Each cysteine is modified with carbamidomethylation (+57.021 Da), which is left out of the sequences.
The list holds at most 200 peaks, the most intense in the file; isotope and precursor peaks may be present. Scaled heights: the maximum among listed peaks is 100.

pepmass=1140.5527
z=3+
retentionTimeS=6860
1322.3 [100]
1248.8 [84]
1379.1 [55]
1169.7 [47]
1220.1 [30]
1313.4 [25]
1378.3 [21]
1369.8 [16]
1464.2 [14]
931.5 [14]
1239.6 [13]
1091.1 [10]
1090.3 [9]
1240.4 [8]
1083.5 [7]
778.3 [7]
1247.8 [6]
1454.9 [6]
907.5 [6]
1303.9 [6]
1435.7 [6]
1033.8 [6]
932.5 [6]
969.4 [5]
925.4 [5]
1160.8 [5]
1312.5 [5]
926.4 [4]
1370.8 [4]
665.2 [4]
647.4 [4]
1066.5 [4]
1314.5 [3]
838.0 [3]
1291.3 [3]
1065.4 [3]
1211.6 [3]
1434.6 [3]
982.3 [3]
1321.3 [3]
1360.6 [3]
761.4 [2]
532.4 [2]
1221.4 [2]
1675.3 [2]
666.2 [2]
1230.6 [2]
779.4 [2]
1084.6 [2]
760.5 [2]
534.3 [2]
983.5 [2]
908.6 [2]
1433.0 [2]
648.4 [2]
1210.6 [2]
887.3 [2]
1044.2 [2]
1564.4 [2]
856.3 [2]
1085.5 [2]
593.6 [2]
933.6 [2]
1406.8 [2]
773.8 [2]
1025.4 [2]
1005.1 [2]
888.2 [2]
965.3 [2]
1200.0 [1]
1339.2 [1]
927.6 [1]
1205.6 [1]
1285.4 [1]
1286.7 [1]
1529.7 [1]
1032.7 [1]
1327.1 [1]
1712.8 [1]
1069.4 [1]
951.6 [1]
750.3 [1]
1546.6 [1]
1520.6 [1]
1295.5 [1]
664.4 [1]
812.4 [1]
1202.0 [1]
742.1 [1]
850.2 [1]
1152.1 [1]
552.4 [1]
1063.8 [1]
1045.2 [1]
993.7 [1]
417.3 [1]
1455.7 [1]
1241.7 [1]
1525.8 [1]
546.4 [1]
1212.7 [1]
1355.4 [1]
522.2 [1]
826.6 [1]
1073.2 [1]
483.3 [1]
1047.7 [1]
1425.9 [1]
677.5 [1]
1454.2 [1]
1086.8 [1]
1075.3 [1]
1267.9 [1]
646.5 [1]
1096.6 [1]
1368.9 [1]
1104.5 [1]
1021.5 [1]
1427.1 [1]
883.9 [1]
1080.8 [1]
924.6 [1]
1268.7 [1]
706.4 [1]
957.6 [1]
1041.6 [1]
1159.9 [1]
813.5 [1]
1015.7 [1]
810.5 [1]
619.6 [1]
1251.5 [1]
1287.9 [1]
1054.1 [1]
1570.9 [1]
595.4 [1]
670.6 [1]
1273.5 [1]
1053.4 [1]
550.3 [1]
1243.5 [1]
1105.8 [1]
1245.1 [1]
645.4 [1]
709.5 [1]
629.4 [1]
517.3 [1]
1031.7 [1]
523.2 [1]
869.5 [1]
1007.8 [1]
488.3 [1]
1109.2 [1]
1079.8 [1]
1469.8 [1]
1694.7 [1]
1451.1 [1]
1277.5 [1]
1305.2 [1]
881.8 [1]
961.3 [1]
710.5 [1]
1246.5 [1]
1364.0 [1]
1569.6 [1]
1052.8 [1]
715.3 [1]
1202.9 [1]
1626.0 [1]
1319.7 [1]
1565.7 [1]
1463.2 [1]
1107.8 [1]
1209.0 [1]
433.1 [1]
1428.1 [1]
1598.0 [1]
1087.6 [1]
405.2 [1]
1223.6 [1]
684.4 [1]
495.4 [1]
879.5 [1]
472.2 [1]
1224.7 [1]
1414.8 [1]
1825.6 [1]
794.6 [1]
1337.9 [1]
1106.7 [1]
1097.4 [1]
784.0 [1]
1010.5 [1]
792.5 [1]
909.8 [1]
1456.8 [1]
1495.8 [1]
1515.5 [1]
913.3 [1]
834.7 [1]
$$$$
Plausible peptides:
  DTFMGIIFGTGTNGAYVEQMNQIPKLAGKCTG | near certain, 99%
Modifications: only the fixed ones
Theoretical neutral mass: 3418.6360 Da
Intensity explained: 18%
Cleavages seen: 9 of 31
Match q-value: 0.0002
Explained peaks: y9+ 931.5, y15++ 838.0, y20++ 1090.3, y23++ 1220.1, y26++ 1378.3, y27++ 1434.6, b6+ 665.2, b7+ 778.3, b8+ 925.4, b9+ 982.3, b10+ 1083.5, b6-H2O+ 647.4, b7-H2O+ 760.5, b8-H2O+ 907.5, b10-H2O+ 1065.4, b6-H2O+ iso1 648.4, b6+ iso1 666.2, b7+ iso1 779.4, b8-H2O+ iso1 908.6, y9+ iso1 932.5, b10+ iso1 1084.6

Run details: The sample was obtained from Schizosaccharomyces pombe OY26. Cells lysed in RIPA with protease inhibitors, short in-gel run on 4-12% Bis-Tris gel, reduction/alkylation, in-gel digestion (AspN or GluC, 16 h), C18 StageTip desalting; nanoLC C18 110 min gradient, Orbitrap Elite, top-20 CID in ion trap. Digestion enzyme: Asp-N. Instrument = LTQ Orbitrap Elite; fragmentation = CID. Fragment masses are of low resolution, good to about 0.5 m/z.